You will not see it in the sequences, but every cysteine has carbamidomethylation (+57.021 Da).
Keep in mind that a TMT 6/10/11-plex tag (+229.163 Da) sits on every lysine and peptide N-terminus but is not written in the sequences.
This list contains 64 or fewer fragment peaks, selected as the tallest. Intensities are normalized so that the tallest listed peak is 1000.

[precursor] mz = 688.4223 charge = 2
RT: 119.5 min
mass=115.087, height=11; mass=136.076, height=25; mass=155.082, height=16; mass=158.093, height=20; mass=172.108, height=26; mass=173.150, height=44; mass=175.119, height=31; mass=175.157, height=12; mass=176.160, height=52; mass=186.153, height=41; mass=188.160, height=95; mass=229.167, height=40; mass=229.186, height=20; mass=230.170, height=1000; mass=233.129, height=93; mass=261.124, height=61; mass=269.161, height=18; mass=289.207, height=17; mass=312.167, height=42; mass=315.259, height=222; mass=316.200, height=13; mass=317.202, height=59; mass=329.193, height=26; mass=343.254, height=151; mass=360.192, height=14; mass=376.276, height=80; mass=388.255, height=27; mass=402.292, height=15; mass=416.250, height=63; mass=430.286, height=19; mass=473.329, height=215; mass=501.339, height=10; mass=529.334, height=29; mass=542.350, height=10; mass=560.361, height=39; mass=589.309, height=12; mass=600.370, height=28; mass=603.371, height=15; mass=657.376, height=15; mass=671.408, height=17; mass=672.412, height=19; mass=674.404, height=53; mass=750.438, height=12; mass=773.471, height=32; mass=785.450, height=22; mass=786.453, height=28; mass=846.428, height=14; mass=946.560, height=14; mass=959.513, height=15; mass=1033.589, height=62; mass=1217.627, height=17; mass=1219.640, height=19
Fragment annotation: imm(Y) (136.076) | intact tag (230.170) | a1 (315.259) | y4-NH3^2+ (329.193) | b1 (343.254) | internal-PYV (360.192) | y1 (376.276) | y2 (473.329) | y3-H2O (542.350) | y3 (560.361) | b3 (603.371) | y4-NH3 (657.376) | y4 (674.404) | y5 (773.471) | y7 (1033.589)
Sequences that fit: {"IPYVNSPK": "confident"}
Mods: only the fixed ones
Elemental formula: C59[13C]8H108N12[15N]2O16
Theoretical neutral mass: 1374.8277 Da
Error: +1.7 ppm
Intensity explained: 64%
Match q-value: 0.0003
Likely also present: WIAANPYPGR [z=2] - y1 (175.119) | b2 (529.334) | y5 (589.309) | b3 (600.370) | b4 (671.408) | b5 (785.450)

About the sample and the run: Proteins were subjected to digestion with trypsin. Setup: Q Exactive HF, HCD.